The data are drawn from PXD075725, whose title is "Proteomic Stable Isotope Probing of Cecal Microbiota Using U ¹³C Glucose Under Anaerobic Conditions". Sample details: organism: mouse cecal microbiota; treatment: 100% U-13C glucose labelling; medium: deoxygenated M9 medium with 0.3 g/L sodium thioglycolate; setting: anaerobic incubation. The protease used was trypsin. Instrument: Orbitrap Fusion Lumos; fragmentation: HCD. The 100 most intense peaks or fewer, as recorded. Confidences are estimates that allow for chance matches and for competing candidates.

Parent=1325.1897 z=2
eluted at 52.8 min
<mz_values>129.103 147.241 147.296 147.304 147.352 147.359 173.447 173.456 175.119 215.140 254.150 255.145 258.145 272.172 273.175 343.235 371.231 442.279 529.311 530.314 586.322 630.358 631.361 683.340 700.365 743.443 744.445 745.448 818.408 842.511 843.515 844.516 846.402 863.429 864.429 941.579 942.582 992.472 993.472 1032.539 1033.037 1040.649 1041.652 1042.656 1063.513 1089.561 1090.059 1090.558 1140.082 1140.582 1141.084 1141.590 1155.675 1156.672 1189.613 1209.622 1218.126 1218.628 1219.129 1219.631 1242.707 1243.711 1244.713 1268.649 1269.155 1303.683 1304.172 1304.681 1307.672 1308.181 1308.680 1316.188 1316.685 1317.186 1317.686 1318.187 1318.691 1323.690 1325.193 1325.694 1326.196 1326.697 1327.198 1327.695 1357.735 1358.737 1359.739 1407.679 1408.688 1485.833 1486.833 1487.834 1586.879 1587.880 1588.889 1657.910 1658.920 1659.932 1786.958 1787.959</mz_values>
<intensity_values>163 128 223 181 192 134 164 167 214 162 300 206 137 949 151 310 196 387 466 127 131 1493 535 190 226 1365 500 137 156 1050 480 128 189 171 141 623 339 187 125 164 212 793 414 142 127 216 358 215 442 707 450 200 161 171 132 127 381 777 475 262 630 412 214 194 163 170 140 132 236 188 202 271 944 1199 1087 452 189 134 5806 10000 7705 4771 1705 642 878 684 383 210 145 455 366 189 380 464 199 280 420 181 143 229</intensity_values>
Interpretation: ITGVTNNYEATKDSDVVVITSGIPR (prob. 99%)
Mods: none
Elemental formula: C114H189N31O41
Error: -0.3 ppm
Share of listed intensity explained: 92%
Cleavages seen: 22 of 24
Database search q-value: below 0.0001
Neutral mass: 2648.365 Da
Residues whose order the peaks leave open: G3-V4, G22-I23
Ion assignments:
175.12 → y1
215.14 → b2
254.15 → b3-H2O
255.15 → y2-NH3
258.15 → int. TGV
272.17 → y2
273.18 → y2 isotope
343.24 → a4
371.23 → b4
442.28 → y4
529.31 → y5
530.31 → y5 isotope
586.32 → b6
630.36 → y6
631.36 → y6 isotope
683.34 → b7-NH3
700.37 → b7
743.44 → y7
744.45 → y7 isotope
745.45 → y7 2nd isotope
842.51 → y8
843.52 → y8 isotope
844.52 → y8 2nd isotope
846.40 → b8-NH3
863.43 → b8
864.43 → b8 isotope
941.58 → y9
942.58 → y9 isotope
992.47 → b9
993.47 → b9 isotope
1032.54 → y19++
1033.04 → y19++ isotope
1040.65 → y10
1041.65 → y10 isotope
1042.66 → y10 2nd isotope
1063.51 → b10
1089.56 → y20++
1090.06 → y20++ isotope
1090.56 → y20++ 2nd isotope
1140.08 → y21++
1140.58 → y21++ isotope
1141.08 → y21++ 2nd isotope
1141.59 → y21++ 3rd isotope
1155.68 → y11
1156.67 → y11 isotope
1189.61 → b23++
1209.62 → y23-NH3++
1218.13 → y23++
1218.63 → y23++ isotope
1219.13 → y23++ 2nd isotope
1219.63 → y23++ 3rd isotope
1242.71 → y12
1243.71 → y12 isotope
1244.71 → y12 2nd isotope
1268.65 → y24++
1269.16 → y24++ isotope
1316.19 → parent-H2O++
1316.69 → parent-NH3++
1317.19 → parent-NH3++ isotope
1317.69 → parent-NH3++ 2nd isotope
1318.19 → parent-NH3++ 3rd isotope
1325.19 → parent++
1325.69 → parent++ isotope
1326.20 → parent++ 2nd isotope
1326.70 → parent++ 3rd isotope
1357.74 → y13
1358.74 → y13 isotope
1359.74 → y13 2nd isotope
1407.68 → b13
1408.69 → b13 isotope
1485.83 → y14
1486.83 → y14 isotope
1487.83 → y14 2nd isotope
1586.88 → y15
1587.88 → y15 isotope
1588.89 → y15 2nd isotope
1657.91 → y16
1658.92 → y16 isotope
1659.93 → y16 2nd isotope
1786.96 → y17
1787.96 → y17 isotope